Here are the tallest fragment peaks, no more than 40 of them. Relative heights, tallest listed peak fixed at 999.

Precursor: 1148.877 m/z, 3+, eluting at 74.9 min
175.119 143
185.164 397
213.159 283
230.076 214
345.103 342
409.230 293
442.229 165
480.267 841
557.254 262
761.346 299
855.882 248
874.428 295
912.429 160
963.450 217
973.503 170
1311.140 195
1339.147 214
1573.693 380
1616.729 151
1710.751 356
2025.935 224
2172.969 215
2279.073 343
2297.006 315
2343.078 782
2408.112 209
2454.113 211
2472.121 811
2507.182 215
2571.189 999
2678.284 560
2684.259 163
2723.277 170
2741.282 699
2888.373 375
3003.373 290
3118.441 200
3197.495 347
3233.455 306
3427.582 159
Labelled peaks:
175.119	y1
409.230	y3
480.267	y4
1573.693	y14
1710.751	y15
855.882	y15^2
912.429	y16^2
2025.935	y18
2172.969	y19
2343.078	y21
2472.121	y22
2571.189	y23
2684.259	y24
2741.282	y25
2888.373	y26
3003.373	y27
3118.441	y28
1616.729	y29^2
213.159	b2
442.229	b4
557.254	b5
761.346	b7
874.428	b8
973.503	b9
2507.182	b23
2279.073	y21-CH4SO
2408.112	y22-CH4SO
2454.113	y22-H2O
2723.277	y25-H2O
185.164	a2
230.076	int ND
345.103	int NDD
Candidates: {"VLNDDFGLVEGLM[+15.9949]TTIHAYTGDQNTQDAPHR": 0.99}
Modifications: oxidation on M13; Monoisotopic mass: 3443.6052 Da; Backbone bonds with an ion: 18 of 30; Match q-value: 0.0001; Residues the ladder does not order: V1-L2, G11-L12, A18-Q23, N24-D27, P29-H30

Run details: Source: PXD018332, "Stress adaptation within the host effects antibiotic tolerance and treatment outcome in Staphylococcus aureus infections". Sample: Staphylococcus aureus. The study asks how host-mediated stress (acidic pH, neutrophils, murine abscesses) and antibiotic treatment promote antibiotic-tolerant persisters in Staphylococcus aureus. Proteomics of insoluble protein fractions was used to link protein aggregation with dormancy and regrowth. Insoluble protein fraction digested with trypsin by microwave-assisted digestion (60°C, 30 min), dried, dissolved in 0.1% formic acid; nanoAcquity UPLC coupled to Q Exactive, HCD fragmentation. The enzyme used for digestion was trypsin. MS/MS acquired on Q Exactive.